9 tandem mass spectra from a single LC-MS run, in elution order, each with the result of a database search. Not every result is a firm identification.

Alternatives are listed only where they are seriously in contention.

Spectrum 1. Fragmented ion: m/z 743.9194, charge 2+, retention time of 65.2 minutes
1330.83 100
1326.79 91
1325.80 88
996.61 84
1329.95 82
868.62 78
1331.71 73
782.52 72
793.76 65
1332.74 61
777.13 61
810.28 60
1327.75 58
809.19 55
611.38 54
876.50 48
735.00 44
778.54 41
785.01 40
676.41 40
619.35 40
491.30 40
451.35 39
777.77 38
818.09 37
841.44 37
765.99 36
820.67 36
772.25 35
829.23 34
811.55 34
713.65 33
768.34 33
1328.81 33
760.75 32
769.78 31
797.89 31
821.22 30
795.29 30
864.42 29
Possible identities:
- (tmtpro)-WGAGSIC(cam)K(tmtpro)	very strong
Mods: a TMTpro tag on the N-terminus, carbamidomethylation on C7 and a TMTpro tag on K8
Monoisotopic mass: 1485.8259 Da
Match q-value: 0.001
Residues whose order the peaks leave open: G2-A3, S5-I6
Annotated peaks: y1 at 451.35, b1 at 491.30, y2 at 611.38, b3 at 619.35, b4 at 676.41, precursor-18(2+) at 735.00, y4 at 811.55, y5 at 868.62, b6 at 876.50, y7 at 996.61

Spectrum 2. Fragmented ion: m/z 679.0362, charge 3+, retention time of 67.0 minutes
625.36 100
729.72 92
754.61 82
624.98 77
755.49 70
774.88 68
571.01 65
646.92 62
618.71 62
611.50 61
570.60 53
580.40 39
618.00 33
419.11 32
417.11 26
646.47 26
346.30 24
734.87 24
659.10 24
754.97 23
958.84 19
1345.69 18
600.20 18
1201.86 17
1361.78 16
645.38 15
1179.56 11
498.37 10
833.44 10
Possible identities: not identified

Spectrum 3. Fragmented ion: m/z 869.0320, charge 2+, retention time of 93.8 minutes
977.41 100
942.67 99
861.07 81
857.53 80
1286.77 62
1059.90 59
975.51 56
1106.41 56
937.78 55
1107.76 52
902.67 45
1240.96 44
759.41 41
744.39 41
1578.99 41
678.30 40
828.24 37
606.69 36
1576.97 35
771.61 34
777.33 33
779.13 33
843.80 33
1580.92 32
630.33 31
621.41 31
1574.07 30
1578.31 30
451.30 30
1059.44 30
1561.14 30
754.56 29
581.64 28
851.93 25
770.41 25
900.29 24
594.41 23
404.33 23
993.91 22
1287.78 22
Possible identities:
- (tmtpro)-VLLNWEQVK(tmtpro)	weak
Annotated peaks: b1 at 404.33, y1 at 451.30, b3 at 630.33, y3 at 678.30, b4 at 744.39, b6 at 1059.44, y6 at 1107.76, b8 at 1286.77, b8+i at 1287.78

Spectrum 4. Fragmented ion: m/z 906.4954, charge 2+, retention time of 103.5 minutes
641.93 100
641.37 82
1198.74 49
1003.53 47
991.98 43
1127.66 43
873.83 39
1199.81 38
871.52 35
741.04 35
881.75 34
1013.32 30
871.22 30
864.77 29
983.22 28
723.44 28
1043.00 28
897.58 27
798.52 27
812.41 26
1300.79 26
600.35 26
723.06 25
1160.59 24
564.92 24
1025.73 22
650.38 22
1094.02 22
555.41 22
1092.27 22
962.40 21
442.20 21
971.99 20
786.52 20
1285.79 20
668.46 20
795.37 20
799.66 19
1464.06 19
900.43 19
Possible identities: no peptide assigned

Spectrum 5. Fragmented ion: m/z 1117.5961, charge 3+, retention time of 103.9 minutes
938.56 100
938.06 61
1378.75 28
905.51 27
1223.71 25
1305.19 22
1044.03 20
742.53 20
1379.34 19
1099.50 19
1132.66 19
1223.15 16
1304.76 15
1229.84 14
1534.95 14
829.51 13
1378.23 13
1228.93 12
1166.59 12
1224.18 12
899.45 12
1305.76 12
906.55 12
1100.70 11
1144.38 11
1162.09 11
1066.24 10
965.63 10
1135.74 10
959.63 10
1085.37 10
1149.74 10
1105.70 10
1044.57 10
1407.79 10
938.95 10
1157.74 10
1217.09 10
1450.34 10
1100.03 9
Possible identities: unassigned

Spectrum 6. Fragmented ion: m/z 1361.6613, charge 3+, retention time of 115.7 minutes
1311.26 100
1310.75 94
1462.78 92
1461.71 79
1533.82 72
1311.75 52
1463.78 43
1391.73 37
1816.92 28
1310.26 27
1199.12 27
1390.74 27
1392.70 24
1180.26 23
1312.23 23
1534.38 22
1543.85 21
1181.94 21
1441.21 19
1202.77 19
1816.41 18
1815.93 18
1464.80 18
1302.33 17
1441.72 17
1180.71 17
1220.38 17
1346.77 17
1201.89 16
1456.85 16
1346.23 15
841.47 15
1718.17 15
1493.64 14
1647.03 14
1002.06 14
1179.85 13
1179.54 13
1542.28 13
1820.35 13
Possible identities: no peptide assigned

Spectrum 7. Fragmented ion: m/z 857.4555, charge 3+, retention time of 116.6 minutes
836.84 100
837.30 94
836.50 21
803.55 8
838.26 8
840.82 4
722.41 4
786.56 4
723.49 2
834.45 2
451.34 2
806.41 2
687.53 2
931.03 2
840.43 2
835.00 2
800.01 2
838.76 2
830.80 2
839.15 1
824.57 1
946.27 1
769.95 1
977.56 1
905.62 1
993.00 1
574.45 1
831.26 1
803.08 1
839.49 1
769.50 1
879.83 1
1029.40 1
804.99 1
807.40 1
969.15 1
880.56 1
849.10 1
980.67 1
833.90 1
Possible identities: unidentified

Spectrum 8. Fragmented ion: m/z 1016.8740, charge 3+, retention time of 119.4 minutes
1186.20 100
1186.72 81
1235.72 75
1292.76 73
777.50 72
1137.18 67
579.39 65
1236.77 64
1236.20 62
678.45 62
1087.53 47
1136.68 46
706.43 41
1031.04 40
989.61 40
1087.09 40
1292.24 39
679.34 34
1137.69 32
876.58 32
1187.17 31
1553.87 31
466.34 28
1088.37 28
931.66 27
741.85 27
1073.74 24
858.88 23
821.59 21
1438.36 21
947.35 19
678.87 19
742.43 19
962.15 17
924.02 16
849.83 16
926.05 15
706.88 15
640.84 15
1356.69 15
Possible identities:
- (tmtpro)-TGSASIFDGSALAAYEDVLVVVIQYR	strong
Mods: a TMTpro tag on the N-terminus
Monoisotopic mass: 3047.6140 Da
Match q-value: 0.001
Residues whose order the peaks leave open: T1-I6, F7-A13, E16-V18, Y25-R26
Annotated peaks: y3 at 466.34, y4 at 579.39, y5 at 678.45, b13(2+) at 741.85, y6 at 777.50, b6 at 821.59, b15(2+) at 858.88, y7 at 876.58, y8 at 989.61, b19(2+) at 1087.53, b20(2+) at 1136.68, b21(2+) at 1186.20, b22(2+) at 1235.72, b23(2+) at 1292.24, b24(2+) at 1356.69, b14 at 1553.87

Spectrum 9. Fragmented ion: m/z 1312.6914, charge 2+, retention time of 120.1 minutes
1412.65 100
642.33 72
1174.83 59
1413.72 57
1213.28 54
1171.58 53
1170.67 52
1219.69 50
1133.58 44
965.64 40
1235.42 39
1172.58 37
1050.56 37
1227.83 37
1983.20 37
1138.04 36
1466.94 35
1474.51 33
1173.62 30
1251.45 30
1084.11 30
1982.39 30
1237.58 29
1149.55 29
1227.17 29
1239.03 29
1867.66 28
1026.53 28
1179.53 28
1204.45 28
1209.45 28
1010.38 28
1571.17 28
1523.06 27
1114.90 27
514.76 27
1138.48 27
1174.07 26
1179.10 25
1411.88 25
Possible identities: no peptide assigned

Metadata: The biological material was derived from Macaca mulatta. Seminal fluid proteins digested on S-Trap micro with trypsin, labelled with TMTpro 18-plex in two plexes with pooled references; 2D reversed-phase fractionation (20 fractions), 140-min LC, Orbitrap Fusion SPS-MS3. Recorded for this sample: run type: fraction series; material: seminal fluid; mixed conditions: pre-THC, moderate THC, heavy THC and post-discontinuation samples plus pooled reference. Digestion: trypsin. Which instrument? Orbitrap Fusion. MS2 resolution: low (0.5 m/z tolerance).